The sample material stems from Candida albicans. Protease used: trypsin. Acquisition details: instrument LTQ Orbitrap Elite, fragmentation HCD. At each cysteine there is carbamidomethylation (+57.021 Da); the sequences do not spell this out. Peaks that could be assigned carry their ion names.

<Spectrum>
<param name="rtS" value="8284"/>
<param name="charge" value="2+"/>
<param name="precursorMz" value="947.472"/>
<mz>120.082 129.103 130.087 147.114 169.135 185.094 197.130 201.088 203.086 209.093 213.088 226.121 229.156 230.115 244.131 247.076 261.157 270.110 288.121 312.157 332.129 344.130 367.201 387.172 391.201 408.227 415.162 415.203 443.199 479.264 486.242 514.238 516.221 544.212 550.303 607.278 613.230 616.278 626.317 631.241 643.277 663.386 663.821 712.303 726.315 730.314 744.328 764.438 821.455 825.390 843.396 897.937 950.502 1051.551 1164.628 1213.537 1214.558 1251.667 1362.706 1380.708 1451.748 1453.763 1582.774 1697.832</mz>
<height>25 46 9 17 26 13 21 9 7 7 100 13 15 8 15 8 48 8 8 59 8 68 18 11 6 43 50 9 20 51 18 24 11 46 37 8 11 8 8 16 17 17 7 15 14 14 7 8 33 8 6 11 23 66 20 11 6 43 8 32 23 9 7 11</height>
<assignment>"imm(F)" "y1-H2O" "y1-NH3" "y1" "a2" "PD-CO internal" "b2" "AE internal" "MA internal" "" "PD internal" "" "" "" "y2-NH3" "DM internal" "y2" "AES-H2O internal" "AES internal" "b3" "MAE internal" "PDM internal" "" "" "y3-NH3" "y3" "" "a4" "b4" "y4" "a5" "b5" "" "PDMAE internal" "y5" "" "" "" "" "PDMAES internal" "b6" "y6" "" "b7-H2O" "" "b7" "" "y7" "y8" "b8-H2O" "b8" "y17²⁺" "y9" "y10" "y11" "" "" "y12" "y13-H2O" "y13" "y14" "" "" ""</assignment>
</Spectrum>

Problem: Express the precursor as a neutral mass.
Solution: The calculation (m/z − 1.00728) × 2 returns 1892.929 Da.

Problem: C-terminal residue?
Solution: Lysine, i.e. K.

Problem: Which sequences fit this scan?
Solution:
1. VPDMAESITEGTLAAFNK, confident

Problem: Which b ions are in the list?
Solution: b2, b3, b4, b5, b6, b7 and b8.

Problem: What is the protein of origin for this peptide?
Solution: dihydrolipoyllysine-residue succinyltransferase (KGD2, A0A1D8PTH3), residues 63 to 80.

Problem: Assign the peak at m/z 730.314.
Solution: The ion observed at m/z 730.314 is b7. It represents the first 7 residues (VPDMAES), charge 1+.